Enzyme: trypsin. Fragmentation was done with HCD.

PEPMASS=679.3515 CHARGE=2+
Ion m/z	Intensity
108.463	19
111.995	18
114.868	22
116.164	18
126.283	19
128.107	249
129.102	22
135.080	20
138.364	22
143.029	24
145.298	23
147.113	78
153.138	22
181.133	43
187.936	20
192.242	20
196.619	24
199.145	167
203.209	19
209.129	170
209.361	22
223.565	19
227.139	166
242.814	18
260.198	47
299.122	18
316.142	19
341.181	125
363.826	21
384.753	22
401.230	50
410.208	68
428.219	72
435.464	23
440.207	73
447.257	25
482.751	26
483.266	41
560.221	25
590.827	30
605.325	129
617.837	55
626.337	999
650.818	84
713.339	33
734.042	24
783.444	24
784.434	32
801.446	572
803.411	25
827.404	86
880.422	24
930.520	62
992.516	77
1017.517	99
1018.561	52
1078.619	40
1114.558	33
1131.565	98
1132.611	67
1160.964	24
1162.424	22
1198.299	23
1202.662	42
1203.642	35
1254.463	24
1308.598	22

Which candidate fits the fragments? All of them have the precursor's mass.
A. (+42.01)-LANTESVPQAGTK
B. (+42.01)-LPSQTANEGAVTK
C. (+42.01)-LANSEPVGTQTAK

Answer: C
b and y ions with a match: 5 for A, 1 for B and 10 for C.

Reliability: confident
Ions assigned:
a1+ 128.107
y1-H2O+ 129.102
y1+ 147.113
a2+ 199.145
b2-H2O+ 209.129
b2+ 227.139
b3+ 341.181
y8++ 401.230
b4-H2O+ 410.208
b4+ 428.219
y4+ 447.257
y6+ 605.325
y8-H2O+ 783.444
y8+ 801.446
y10+ 1017.517
y11+ 1131.565